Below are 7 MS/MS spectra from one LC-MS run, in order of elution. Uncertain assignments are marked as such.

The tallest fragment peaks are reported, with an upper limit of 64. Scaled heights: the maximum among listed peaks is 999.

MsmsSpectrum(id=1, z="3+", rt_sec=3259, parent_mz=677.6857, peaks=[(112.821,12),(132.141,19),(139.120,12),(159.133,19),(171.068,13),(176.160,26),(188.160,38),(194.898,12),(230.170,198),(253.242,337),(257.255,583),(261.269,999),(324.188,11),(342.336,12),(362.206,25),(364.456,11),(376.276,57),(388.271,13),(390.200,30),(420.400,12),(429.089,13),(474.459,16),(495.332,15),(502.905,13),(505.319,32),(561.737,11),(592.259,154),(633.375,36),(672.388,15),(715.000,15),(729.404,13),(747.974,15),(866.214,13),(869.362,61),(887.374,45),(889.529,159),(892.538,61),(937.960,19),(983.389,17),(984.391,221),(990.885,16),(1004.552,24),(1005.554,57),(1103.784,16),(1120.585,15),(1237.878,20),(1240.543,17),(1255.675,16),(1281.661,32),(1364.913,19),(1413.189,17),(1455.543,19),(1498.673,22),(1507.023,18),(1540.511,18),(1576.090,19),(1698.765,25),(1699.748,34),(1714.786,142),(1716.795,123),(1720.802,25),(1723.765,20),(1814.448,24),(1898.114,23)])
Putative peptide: [+229.1629]-C[+57.0215]SDYNN[+0.9840]GK[+229.1629]QEK[+229.1629], 80%
Observed mass: 2030.035 Da
Peak labels:
* 230.170 = tag ion
* 362.206 = a(1)
* 376.276 = y(1)
* 390.200 = b(1)
* 505.319 = y(2)
* 592.259 = b(3)
* 633.375 = y(3)
* 869.362 = b(5)
* 984.391 = b(6)

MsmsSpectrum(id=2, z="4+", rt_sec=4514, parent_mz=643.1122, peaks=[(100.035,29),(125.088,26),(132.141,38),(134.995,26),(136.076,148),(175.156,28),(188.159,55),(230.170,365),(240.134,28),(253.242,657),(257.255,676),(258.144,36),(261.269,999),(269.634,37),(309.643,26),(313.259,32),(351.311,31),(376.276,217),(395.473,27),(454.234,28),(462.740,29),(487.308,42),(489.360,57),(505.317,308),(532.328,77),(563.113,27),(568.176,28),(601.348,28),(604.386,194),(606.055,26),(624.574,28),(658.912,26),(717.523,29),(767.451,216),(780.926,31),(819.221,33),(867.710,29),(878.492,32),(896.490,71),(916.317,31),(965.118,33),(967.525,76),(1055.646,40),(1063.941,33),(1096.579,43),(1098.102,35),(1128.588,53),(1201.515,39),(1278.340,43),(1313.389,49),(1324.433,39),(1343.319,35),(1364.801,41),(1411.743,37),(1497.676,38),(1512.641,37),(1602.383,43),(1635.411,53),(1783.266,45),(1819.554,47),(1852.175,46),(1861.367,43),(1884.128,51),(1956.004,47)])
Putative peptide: [+229.1629]-GK[+229.1629]DQNK[+229.1629]N[+0.9840]EAEYVEK[+229.1629], 45%; alternatively [+229.1629]-GK[+229.1629]DQN[+0.9840]K[+229.1629]NEAEYVEK[+229.1629], 35%; alternatively [+229.1629]-GK[+229.1629]DQ[+0.9840]NK[+229.1629]NEAEYVEK[+229.1629], 10%
Protein's organism: Mytilus galloprovincialis; Observed mass: 2568.420 Da
Peak labels under the best match:
* 136.076 = imm Y
* 230.170 = tag ion
* 376.276 = y(1)
* 487.308 = y(2)-H2O
* 505.317 = y(2)
* 601.348 = int. K[+229.1629]DQ
* 604.386 = y(3)
* 767.451 = y(4)
* 878.492 = y(5)-H2O
* 896.490 = y(5)
* 967.525 = y(6)
* 1096.579 = y(7)

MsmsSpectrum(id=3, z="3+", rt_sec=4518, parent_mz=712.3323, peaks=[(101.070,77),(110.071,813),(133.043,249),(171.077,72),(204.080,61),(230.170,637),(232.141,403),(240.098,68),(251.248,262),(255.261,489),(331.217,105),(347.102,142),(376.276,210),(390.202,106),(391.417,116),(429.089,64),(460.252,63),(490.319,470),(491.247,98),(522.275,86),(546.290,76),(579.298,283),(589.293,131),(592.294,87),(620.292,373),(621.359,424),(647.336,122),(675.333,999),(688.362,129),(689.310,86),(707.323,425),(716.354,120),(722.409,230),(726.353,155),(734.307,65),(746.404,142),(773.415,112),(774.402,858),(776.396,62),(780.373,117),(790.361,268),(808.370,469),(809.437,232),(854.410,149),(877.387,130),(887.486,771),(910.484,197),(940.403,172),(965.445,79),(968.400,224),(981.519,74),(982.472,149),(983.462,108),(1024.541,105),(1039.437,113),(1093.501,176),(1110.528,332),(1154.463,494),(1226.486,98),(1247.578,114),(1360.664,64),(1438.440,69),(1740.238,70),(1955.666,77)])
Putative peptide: [+229.1629]-TC[+57.0215]ESTC[+57.0215]ADATSTMNK[+229.1629], 75%
Observed mass: 2133.975 Da
Peak labels:
* 133.043 = imm C(cam)
* 230.170 = tag ion
* 331.217 = b(1)
* 347.102 = int. C[+57.0215]AD
* 376.276 = y(1)
* 490.319 = y(2)
* 491.247 = b(2)
* 592.294 = a(3)
* 620.292 = b(3)
* 621.359 = y(3)
* 689.310 = b(4)-H2O
* 707.323 = b(4)
* 722.409 = y(4)
* 780.373 = a(5)
* 790.361 = b(5)-H2O
* 808.370 = b(5)
* 809.437 = y(5)
* 910.484 = y(6)
* 940.403 = a(6)
* 968.400 = b(6)
* 981.519 = y(7)
* 1039.437 = b(7)
* 1154.463 = b(8)

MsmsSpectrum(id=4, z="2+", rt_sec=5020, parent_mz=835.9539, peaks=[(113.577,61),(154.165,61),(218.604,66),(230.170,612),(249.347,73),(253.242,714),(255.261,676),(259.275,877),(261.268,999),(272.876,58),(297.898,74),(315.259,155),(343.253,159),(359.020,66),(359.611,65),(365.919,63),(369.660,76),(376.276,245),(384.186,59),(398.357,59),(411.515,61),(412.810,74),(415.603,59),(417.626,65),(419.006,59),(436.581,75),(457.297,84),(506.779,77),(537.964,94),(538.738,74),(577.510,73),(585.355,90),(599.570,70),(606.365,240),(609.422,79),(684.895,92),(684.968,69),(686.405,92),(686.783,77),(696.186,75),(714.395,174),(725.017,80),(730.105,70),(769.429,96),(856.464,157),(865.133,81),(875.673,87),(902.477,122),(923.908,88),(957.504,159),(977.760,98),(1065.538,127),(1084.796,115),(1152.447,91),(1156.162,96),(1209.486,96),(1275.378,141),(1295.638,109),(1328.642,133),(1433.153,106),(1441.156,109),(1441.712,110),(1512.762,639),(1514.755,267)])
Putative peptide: [+229.1629]-INQQ[+0.9840]TSYTEK[+229.1629], 95%
Modified residues: a TMT 6/10/11-plex tag on the N-terminus, deamidation on Q4 and a TMT 6/10/11-plex tag on K10; Calculated mass: 1669.8929 Da; Protein's organism: Mytilus galloprovincialis; Observed mass: 1669.893 Da; Order taken from the database: T8-E9
Peak labels:
* 230.170 = tag ion
* 315.259 = a(1)
* 343.253 = b(1)
* 376.276 = y(1)
* 457.297 = b(2)
* 585.355 = b(3)
* 606.365 = y(3)
* 686.405 = a(4)
* 714.395 = b(4)
* 769.429 = y(4)
* 856.464 = y(5)
* 902.477 = b(6)
* 957.504 = y(6)
* 1065.538 = b(7)
* 1295.638 = b(9)
* 1328.642 = y(9)

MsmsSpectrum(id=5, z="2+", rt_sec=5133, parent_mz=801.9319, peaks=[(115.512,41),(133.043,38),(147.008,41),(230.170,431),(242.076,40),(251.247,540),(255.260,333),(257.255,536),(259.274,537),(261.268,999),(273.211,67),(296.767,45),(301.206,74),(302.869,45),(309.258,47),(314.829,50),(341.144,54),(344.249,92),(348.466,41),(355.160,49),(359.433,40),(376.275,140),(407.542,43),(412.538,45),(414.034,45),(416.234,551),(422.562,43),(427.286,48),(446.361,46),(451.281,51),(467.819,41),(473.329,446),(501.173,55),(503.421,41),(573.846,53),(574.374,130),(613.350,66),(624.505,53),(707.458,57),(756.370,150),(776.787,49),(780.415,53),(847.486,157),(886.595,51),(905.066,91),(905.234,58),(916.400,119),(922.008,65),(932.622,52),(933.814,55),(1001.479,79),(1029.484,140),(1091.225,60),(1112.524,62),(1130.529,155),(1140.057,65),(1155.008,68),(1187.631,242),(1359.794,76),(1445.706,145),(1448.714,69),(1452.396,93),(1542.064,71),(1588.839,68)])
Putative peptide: [+229.1629]-ADPQDC[+57.0215]ITPK[+229.1629], 99%
Modified residues: a TMT 6/10/11-plex tag on the N-terminus, carbamidomethylation on C6 and a TMT 6/10/11-plex tag on K10; Calculated mass: 1601.8489 Da; Protein's organism: Mytilus galloprovincialis; Observed mass: 1601.849 Da; Order taken from the database: P3-D5
Peak labels:
* 133.043 = imm C(cam)
* 230.170 = tag ion
* 273.211 = a(1)
* 301.206 = b(1)
* 341.144 = int. DPQ
* 376.275 = y(1)
* 416.234 = b(2)
* 473.329 = y(2)
* 501.173 = int. PQDC[+57.0215]
* 574.374 = y(3)
* 756.370 = b(5)
* 847.486 = y(5)
* 916.400 = b(6)
* 1029.484 = b(7)
* 1112.524 = b(8)-H2O
* 1130.529 = b(8)
* 1187.631 = y(8)

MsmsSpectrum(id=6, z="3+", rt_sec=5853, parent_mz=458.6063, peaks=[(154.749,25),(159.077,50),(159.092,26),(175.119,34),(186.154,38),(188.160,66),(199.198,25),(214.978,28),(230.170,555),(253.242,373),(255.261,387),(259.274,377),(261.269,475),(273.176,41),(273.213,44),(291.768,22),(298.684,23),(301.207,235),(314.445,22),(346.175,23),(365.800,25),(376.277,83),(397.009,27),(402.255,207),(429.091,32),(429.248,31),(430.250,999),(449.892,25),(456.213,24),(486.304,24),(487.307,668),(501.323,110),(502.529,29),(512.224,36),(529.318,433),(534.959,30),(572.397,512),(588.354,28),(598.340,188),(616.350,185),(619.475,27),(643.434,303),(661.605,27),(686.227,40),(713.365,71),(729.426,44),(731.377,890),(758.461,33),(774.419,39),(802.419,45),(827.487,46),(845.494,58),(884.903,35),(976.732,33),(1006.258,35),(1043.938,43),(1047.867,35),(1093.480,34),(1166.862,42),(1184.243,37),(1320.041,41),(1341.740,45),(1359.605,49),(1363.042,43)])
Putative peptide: [+229.1629]-AEVSDALT[-18.0106]K[+229.1629], 90%
Modified residues: a TMT 6/10/11-plex tag on the N-terminus, dehydration on T8 and a TMT 6/10/11-plex tag on K9; Calculated mass: 1372.7968 Da; Protein's organism: Mytilus galloprovincialis; Observed mass: 1372.797 Da; Order taken from the database: L7-T8
Peak labels:
* 230.170 = tag ion
* 273.213 = a(1)
* 301.207 = b(1)
* 376.277 = y(1)
* 402.255 = a(2)
* 430.250 = b(2)
* 501.323 = a(3)
* 529.318 = b(3)
* 572.397 = y(3)
* 588.354 = a(4)
* 598.340 = b(4)-H2O
* 616.350 = b(4)
* 643.434 = y(4)
* 713.365 = b(5)-H2O
* 731.377 = b(5)
* 758.461 = y(5)
* 774.419 = a(6)
* 802.419 = b(6)
* 827.487 = y(6)-H2O
* 845.494 = y(6)

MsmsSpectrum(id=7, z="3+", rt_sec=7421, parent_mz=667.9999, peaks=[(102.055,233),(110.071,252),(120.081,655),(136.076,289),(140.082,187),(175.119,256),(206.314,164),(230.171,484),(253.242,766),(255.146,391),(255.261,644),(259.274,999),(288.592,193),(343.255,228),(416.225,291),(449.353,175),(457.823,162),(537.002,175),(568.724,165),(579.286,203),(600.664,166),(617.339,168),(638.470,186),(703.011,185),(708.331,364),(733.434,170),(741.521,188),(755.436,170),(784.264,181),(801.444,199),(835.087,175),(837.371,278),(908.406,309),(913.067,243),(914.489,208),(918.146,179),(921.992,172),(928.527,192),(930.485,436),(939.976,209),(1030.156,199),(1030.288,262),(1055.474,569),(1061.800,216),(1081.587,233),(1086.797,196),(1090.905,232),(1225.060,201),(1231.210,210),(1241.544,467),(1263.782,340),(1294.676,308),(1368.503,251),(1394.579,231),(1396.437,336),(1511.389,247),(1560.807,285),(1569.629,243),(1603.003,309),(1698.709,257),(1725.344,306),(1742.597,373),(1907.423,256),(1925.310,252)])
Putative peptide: [+229.1629]-IFRN[+0.9840]GEFAEEYSGPR, 90%
Modified residues: a TMT 6/10/11-plex tag on the N-terminus and deamidation on N4; Calculated mass: 2000.9795 Da; Protein's organism: Mytilus galloprovincialis; Observed mass: 2000.978 Da; Order taken from the database: F2-N4, G5-E6, S12-P14
Peak labels:
* 102.055 = imm E
* 120.081 = imm F
* 136.076 = imm Y
* 175.119 = y(1)
* 230.171 = tag ion
* 255.146 = y(2)-NH3
* 343.255 = b(1)
* 416.225 = y(4)
* 579.286 = y(5)
* 708.331 = y(6)
* 801.444 = b(5)-NH3
* 837.371 = y(7)
* 908.406 = y(8)
* 930.485 = b(6)-NH3
* 1055.474 = y(9)
* 1241.544 = y(11)
* 1294.676 = b(9)

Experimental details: Sample species: Mytilus galloprovincialis. The protease used was trypsin. Data acquired on LTQ Orbitrap Elite.